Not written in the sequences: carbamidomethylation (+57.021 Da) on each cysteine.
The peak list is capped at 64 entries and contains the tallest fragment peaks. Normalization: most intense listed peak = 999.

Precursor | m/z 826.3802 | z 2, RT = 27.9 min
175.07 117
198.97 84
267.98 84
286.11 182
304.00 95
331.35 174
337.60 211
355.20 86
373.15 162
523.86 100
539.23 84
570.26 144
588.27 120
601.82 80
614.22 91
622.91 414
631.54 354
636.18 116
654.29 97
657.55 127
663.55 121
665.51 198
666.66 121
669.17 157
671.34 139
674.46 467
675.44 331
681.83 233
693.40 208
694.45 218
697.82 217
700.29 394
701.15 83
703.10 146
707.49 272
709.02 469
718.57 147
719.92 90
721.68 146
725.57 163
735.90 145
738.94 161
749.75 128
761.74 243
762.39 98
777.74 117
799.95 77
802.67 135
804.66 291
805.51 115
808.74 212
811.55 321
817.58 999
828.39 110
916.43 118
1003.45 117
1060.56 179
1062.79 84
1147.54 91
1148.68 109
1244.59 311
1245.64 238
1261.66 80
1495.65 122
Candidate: [Acetyl]-SSSSPSGSGSDLTERR
P(correct): 0.99
Chemical formula: C63H106N22O30 | Error: +0.8 ppm | Bonds covered: 7 of 15 | Neutral mass: 1650.746 Da | Residues whose order the peaks leave open: S1-S2, P5-S6, G7-D11, L12-E14
Interpreted peaks: 175.07 y1 | 198.97 b2-H2O | 286.11 b3-H2O | 304.00 b3 | 331.35 y2 | 373.15 b4-H2O | 539.23 y10 2+ | 614.22 b7-H2O | 631.54 y12 2+ | 674.46 y5 | 718.57 y14 2+ | 817.58 parent-H2O 2+ | 916.43 y8-NH3 | 1003.45 y9-NH3 | 1060.56 y10-NH3 | 1147.54 y11-NH3 | 1244.59 y12-NH3 | 1245.64 y12-NH3 isotope | 1261.66 y12

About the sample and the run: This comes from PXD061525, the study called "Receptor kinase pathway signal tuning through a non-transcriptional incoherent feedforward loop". Taxon: Arabidopsis thaliana. Sample details: treatment: CLE45 peptide; material: roots; dose: 20 nM; time: 3 h treatment; extract: anti-GFP immunoprecipitate, gel lane 15-250 kDa. Enzyme: trypsin. The instrument used was Orbitrap Fusion. Fragments were measured at unit resolution, so match them within 0.5 m/z.